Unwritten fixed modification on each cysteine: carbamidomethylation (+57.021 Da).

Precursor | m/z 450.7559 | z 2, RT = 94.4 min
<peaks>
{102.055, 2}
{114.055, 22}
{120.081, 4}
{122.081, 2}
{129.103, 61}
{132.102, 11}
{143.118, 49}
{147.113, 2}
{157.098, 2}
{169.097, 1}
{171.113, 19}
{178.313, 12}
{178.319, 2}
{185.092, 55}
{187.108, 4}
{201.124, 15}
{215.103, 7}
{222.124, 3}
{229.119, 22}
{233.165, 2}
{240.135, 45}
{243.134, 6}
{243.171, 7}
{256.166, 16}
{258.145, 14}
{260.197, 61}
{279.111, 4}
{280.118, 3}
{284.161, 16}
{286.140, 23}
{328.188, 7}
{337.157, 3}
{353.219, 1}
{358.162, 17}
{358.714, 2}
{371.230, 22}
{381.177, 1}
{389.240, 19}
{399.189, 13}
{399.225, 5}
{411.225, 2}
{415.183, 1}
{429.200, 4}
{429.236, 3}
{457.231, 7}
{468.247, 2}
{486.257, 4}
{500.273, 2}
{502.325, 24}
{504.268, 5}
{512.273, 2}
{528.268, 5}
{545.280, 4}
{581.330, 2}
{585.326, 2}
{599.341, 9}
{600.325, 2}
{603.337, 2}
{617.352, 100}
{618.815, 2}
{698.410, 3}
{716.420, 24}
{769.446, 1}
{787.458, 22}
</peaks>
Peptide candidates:
1. (ac)-AAVDLEKL (confidence 0.99)
Modified residues: acetylation on the N-terminus
Chemical formula: C40H69N9O14
Calculated monoisotopic mass: 899.4964 Da
Precursor mass error: +0.9 ppm
Bonds covered: 7 of 7
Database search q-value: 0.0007
Precursor neutral mass: 899.497 Da
Matched peaks:
132.102,y1 +L
260.197,y2 +K
389.240,y3 +E
502.325,y4 +L
617.352,y5 +D
716.420,y6 +V
358.714,y6++
787.458,y7 +A
114.055,b1 +(ac)-A
185.092,b2 +A
284.161,b3 +V
399.189,b4 +D
512.273,b5 +L
243.171,y2-NH3
371.230,y3-H2O
599.341,y5-H2O
600.325,y5-NH3
698.410,y6-H2O
769.446,y7-H2O
381.177,b4-H2O
157.098,a2
256.166,a3
143.118,int AV-CO
171.113,int AV
187.108,int VD-CO
201.124,int DL-CO
215.103,int VD
229.119,int DL
240.135,int EK-H2O
243.134,int LE
258.145,int EK
286.140,int AVD
328.188,int VDL
358.162,int DLE
399.225,int AVDL
457.231,int VDLE
486.257,int DLEK
102.055,imm(E)

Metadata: The sample under study is from Homo sapiens. Sample details: method: Orbitrap Fusion Lumos, chymotrypsin digest, EThcD. Cleaved with chymotrypsin. For these spectra the fragmentation method was HCD.